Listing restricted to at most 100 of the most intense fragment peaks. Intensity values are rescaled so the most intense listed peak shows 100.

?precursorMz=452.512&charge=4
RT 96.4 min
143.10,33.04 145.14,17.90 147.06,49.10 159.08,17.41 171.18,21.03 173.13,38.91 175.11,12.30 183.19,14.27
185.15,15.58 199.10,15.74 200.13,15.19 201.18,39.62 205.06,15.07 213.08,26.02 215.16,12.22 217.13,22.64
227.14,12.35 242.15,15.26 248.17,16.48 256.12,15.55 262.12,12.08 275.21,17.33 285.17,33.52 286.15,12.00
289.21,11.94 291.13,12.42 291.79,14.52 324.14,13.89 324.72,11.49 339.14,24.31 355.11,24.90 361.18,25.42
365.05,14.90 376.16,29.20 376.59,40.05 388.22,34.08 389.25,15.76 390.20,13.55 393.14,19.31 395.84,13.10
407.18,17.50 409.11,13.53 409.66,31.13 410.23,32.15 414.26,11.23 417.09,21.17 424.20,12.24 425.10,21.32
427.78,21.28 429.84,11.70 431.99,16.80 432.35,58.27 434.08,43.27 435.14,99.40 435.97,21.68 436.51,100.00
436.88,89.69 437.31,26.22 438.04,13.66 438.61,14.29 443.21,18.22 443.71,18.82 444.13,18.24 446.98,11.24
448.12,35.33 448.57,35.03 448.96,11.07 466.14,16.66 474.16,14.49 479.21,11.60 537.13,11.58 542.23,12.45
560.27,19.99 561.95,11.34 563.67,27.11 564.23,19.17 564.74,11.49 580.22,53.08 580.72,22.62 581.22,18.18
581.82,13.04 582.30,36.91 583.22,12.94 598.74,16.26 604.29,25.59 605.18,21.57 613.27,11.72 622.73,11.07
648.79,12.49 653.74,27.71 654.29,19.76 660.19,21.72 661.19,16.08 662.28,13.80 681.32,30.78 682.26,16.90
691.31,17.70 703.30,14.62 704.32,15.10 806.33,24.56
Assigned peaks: 143.10 b2++, 147.06 y1, 275.21 y2, 285.17 b2, 291.79 b5++, 388.22 y3, 409.66 b7++, 436.51 b11+++, 448.12 precursor-H2O++++, 564.23 b5-H2O or y9++, 580.22 b10++, 582.30 b5, 583.22 b5 M+1, 653.74 b11++, 681.32 b6, 682.26 b6 M+1
Best candidate: RQPEAVHLLDM[Oxidation]ILKK
ID confidence: secure, 99%
Close rivals: n/a
Modifications: oxidation on M11 | Formula: C80H139N23O22S | Backbone bonds with an ion: 9 of 14 | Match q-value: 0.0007 | Protein match: MKIAA0225 protein (Nup205, Q6ZQG1) | Position in protein: 90-104 | Residues whose order the peaks leave open: R1-Q2, P3-A5, L8-D10

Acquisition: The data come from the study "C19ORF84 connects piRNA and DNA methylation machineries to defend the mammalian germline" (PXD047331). Species sampled: Mus musculus. For digestion, trypsin was used. For these measurements the instrument was Orbitrap Fusion Lumos and fragmentation was done by HCD. Fragments were measured at unit resolution, so match them within 0.5 m/z.